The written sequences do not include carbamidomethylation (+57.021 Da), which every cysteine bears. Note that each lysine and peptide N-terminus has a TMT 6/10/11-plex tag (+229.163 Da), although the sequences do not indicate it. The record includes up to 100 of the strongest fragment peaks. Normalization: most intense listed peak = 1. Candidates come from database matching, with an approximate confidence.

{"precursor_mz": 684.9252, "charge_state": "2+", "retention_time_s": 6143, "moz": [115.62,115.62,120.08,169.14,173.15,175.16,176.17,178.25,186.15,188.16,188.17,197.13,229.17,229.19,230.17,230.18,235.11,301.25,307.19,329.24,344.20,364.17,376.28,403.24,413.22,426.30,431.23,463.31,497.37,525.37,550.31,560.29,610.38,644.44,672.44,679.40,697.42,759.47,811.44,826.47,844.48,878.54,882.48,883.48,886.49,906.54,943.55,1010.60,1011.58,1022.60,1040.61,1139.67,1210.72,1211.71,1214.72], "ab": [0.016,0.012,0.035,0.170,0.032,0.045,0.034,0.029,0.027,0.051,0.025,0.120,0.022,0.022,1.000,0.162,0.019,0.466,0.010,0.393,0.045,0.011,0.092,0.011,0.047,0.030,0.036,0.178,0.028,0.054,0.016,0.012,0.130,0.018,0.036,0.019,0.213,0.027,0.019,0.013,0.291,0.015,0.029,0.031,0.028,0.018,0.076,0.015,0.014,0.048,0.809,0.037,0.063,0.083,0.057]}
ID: VPVFSFSK
Est. probability: 0.99
Chemical formula: C61[13C]8H107N11[15N]2O15; Precursor error: +10.2 ppm; Explained intensity: 82%; Bonds covered: 7 of 7; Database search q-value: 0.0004; Species: Desulfitobacterium hafniense; Precursor neutral mass: 1367.836 Da
Marked peaks:
cleaved tag: 230.17
y_7: 1040.61
a_1: 301.25
b_1: 329.24
y_5: 844.48
y_4: 697.42
y_2: 463.31
int. PV-CO: 169.14
y_3: 610.38
int. PV: 197.13
y_1: 376.28
y_6: 943.55
b_3: 525.37
y_7-H2O: 1022.60
int. PVF: 344.20
b_4: 672.44
int. PVFS: 431.23
imm F: 120.08
b_2: 426.30
a_3: 497.37
b_5: 759.47
int. FS: 235.11
y_4-H2O: 679.40
b_6: 906.54
a_4: 644.44
a_6: 878.54
y_5-H2O: 826.47

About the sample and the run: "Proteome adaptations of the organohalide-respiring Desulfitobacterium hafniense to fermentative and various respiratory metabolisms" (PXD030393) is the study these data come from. The specimen is from Desulfitobacterium hafniense DCB-2. The sample: strain: DCB-2; material: cells; extract: OFF-Gel peptide fraction; fraction: 12. Protease for the digest: trypsin. Setup: Orbitrap Fusion Lumos, HCD.